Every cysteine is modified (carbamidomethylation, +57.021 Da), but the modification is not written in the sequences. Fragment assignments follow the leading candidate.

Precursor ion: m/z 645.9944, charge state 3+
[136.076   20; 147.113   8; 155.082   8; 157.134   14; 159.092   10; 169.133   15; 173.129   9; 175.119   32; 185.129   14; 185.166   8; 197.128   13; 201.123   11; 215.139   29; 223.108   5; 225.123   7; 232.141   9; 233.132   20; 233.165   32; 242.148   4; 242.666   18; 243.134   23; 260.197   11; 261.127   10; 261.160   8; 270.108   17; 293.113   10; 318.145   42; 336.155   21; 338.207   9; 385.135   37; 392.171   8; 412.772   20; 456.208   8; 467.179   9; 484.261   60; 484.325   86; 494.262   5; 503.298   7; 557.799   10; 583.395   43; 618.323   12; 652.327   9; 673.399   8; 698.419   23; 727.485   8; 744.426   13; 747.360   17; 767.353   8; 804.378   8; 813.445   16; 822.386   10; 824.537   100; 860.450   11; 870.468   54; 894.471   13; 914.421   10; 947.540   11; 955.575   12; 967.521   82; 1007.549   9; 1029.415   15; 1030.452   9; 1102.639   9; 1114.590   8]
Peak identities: {"y1": 175.119, "y4": 484.325, "y4^2+": 242.666, "y5": 583.395, "y6": 698.419, "y7": 813.445, "y8": 870.468, "y9": 967.521, "y9^2+": 484.261, "y10": 1114.590, "y10^2+": 557.799, "b2": 243.134, "b7": 822.386, "b2-H2O": 225.123, "b3-H2O": 338.207, "b7-H2O": 804.378, "a2": 215.139, "int. PG": 155.082, "int. VP-CO": 169.133, "int. LS-CO": 173.129, "int. VP": 197.128, "int. LS": 201.123, "int. PGD": 270.108, "int. YE": 293.113, "int. PGDD": 385.135, "int. SSYE": 467.179, "imm Y": 136.076}
Top candidate: ELLSSYEFPGDDVPVIR
Estimated confidence: confident, 99%
Next best: none
PTMs: none | Molecular formula: C88H134N20O29 | Calculated mass: 1934.9626 Da | Precursor error: -0.6 ppm | Bonds covered: 9 of 16 | Protein match: Elongation factor Tu (tuf, Q0RRS3) | Location: 158-174 | Taxon: Frankia alni | Neutral mass: 1934.961 Da | Order not shown by the fragments: E1-L2, L3-E7, P14-I16

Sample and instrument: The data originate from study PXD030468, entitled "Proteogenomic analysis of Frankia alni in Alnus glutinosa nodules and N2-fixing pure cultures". Sample species: Frankia alni. The sample: strain: ACN14a. For digestion, trypsin was used. Acquired on Q Exactive HF.